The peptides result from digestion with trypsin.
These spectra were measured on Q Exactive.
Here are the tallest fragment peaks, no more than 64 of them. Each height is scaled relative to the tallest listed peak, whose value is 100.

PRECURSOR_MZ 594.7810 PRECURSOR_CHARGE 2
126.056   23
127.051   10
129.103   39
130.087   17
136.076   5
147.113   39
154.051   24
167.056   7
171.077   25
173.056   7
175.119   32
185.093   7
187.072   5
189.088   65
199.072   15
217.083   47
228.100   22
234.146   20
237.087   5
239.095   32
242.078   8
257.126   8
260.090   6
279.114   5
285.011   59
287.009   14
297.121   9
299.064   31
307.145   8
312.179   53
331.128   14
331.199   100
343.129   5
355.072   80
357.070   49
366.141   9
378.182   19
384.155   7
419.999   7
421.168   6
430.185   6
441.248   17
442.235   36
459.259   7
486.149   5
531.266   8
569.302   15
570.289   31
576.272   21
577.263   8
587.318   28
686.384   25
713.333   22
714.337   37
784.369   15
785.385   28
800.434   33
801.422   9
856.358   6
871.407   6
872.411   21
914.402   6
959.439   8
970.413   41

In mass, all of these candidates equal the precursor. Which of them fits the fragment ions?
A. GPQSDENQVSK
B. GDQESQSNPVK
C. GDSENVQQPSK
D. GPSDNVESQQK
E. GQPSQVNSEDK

Which one? C, GDSENVQQPSK.

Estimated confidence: 0.99
Identified fragments:
y1-H2O	129.10
y1-NH3	130.09
y1	147.11
b2	173.06
y2	234.15
b3-H2O	242.08
b3	260.09
SEN internal	331.13
y3	331.20
y4-H2O	441.25
y4-NH3	442.24
y4	459.26
b5-NH3	486.15
y5-H2O	569.30
y5-NH3	570.29
y5	587.32
y6	686.38
y7	800.43